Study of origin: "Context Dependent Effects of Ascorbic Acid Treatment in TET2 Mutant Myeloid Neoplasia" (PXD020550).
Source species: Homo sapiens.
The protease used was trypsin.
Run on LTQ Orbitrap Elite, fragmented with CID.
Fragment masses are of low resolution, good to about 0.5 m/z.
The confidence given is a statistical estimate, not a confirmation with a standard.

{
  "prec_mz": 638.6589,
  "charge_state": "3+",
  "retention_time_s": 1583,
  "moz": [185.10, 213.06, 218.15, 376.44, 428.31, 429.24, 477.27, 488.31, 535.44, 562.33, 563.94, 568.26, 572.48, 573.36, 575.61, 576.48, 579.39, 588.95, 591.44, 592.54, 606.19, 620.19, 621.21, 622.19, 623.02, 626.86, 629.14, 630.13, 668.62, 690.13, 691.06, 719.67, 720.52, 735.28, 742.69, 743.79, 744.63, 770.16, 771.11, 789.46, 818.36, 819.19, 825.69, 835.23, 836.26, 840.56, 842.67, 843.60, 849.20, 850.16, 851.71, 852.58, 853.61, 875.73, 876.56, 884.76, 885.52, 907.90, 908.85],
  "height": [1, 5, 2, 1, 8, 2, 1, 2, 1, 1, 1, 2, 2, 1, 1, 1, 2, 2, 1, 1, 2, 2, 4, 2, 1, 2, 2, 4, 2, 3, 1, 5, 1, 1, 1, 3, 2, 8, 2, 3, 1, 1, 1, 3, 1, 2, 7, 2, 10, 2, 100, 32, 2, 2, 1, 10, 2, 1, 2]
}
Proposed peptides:
#1 VIYTGKEGKSSQGC[+47.9847]PIAK - more likely than not, 80%
Labelled peaks:
y4	428.31
y14++	719.67
y15++	770.16
y16++	851.71
b2	213.06
b13++	668.62
b14++	743.79
b16++	849.20
b17++	884.76
y4 isotope	429.24